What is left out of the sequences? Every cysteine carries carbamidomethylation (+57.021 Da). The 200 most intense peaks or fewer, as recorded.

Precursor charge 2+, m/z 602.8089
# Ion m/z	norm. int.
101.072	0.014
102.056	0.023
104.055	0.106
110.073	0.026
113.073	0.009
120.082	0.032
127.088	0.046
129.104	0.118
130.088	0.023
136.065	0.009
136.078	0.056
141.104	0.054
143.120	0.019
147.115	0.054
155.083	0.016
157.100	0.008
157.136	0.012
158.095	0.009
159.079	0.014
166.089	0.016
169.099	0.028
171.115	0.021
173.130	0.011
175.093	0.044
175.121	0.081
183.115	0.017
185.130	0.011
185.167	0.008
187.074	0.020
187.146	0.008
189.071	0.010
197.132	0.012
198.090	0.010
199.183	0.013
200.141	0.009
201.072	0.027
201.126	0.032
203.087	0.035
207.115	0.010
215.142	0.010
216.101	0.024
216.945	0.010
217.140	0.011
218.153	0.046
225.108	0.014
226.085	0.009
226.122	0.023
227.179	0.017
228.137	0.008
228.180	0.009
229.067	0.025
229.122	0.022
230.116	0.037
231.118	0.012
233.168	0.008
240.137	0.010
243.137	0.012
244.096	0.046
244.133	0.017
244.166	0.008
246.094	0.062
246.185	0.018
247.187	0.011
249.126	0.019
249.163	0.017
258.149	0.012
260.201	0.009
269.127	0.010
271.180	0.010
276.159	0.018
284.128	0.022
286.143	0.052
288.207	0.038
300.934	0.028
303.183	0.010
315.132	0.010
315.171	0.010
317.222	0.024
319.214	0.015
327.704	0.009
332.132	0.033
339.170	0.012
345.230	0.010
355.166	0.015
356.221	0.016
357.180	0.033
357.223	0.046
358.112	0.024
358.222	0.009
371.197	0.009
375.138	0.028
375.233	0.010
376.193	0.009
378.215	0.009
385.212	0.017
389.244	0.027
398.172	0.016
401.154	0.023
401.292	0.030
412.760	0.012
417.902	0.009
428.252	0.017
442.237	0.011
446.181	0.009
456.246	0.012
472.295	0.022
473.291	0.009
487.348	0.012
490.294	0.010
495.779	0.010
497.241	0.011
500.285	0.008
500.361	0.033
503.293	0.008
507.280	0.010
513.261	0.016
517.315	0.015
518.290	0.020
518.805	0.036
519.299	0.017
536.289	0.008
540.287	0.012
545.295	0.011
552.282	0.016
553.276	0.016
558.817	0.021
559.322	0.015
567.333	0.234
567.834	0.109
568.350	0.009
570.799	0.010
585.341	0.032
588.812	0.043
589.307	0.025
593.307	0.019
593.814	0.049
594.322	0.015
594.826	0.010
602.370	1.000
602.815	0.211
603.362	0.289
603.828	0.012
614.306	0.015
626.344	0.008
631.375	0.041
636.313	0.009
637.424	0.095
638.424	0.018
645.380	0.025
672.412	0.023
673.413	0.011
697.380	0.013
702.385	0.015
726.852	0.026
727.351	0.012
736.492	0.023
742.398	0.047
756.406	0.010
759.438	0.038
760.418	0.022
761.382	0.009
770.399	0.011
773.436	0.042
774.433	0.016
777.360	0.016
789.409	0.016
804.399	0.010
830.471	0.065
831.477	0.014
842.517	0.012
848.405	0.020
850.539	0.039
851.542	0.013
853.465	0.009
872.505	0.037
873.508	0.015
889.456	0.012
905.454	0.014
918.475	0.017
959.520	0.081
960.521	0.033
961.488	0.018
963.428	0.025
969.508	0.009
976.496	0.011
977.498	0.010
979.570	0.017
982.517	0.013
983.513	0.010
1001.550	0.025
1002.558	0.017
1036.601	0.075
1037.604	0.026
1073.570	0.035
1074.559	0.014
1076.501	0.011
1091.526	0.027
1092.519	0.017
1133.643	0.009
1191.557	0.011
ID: MNEAQLEIEK (99%)
Elemental formula: C50H85N13O19S | Mass error: +18.8 ppm | Explained intensity: 14% | Backbone bonds with an ion: 9 of 9 | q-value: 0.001 | Protein match: Magnesium transporter MgtE (mgtE, A0AAW9K256) | Residues: 1-10
Peak annotations: 101.07 [immonium Q]; 102.06 [immonium E]; 104.06 [immonium M]; 129.10 [y_1-18]; 130.09 [y_1-17]; 147.12 [y_1]; 229.07 [b_2-17]; 246.09 [b_2]; 258.15 [y_2-18]; 276.16 [y_2]; 358.11 [b_3-17]; 375.14 [b_3]; 389.24 [y_3]; 446.18 [b_4]; 518.29 [y_4]; 631.38 [y_5]; 759.44 [y_6]; 830.47 [y_7]; 831.48 [y_7 isotope]; 959.52 [y_8]; 960.52 [y_8 isotope]; 1073.57 [y_9]

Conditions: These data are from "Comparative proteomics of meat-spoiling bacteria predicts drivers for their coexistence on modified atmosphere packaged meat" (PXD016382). The sample: material: bacterial cells; medium: meat simulation medium; time: exponential growth phase. The proteins had been digested by trypsin. Spectra from Q Exactive HF-X, fragmentation method HCD.